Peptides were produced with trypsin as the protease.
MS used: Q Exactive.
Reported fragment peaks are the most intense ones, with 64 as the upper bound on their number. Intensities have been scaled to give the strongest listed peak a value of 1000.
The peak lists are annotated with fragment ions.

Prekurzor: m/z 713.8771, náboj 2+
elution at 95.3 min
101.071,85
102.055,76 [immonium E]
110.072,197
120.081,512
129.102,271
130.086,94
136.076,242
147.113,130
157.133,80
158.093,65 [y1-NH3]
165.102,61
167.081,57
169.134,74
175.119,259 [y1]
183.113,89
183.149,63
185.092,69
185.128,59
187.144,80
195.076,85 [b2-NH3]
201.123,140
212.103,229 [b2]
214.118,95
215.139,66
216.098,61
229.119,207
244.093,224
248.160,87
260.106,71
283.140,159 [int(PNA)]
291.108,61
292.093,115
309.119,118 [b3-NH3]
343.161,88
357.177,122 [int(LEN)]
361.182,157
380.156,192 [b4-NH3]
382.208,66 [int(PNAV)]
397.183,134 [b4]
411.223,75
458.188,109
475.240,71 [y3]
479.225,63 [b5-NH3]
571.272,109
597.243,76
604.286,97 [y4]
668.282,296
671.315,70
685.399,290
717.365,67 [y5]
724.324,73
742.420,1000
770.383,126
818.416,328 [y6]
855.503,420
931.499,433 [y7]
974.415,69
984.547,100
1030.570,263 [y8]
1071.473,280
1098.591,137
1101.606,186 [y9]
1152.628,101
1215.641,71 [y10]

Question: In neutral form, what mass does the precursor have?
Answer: That works out to 1425.740 Da: (m/z − 1.00728) × 2.

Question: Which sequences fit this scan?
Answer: NPNAVITLENWR, probability 99%
Probable second peptide in the scan: IDVNEIGPQALTR [z=2] - b2 at 229.119, b5 at 571.272, y6 at 685.399, y7 at 742.420, y8 at 855.503, y9 at 984.547, y10 at 1098.591